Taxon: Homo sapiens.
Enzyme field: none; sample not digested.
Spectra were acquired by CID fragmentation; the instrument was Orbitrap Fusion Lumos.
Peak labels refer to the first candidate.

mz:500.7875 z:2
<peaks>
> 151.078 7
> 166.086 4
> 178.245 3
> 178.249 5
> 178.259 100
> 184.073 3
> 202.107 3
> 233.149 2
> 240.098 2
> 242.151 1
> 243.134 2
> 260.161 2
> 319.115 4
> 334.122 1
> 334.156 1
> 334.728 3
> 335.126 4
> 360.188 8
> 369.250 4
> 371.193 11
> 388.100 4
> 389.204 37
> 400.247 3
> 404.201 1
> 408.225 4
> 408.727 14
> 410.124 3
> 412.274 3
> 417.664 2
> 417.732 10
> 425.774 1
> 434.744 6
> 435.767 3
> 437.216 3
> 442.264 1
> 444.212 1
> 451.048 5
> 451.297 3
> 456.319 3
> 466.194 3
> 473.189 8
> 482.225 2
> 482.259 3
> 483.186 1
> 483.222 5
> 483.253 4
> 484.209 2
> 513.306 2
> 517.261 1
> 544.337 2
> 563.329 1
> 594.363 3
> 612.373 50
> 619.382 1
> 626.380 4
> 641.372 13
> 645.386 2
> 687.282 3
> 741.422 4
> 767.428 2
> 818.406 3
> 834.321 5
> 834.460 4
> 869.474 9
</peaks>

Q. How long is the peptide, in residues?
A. 9 residues.

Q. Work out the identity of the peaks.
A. y2-H2O+ 242.15, y2-NH3+ 243.13, y2+ 260.16, y3-H2O+ 371.19, y3+ 389.20, b4+ 442.26, b5+ 513.31, b6-H2O+ 594.36, b6+ 612.37, b7+ 741.42, b8+ 869.47

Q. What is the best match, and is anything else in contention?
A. LLSQAVEQL
Conf.: fairly high, 95%
Other possibilities: none

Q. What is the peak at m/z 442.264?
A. The peak at m/z 442.264 belongs to b4+, i.e. the first 4 residues (LLSQ), charge 1+.

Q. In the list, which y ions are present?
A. y2 and y3.

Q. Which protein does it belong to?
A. Pleckstrin homology domain-containing family O member 2 (PLEKHO2, Q8TD55), residues 443 to 451.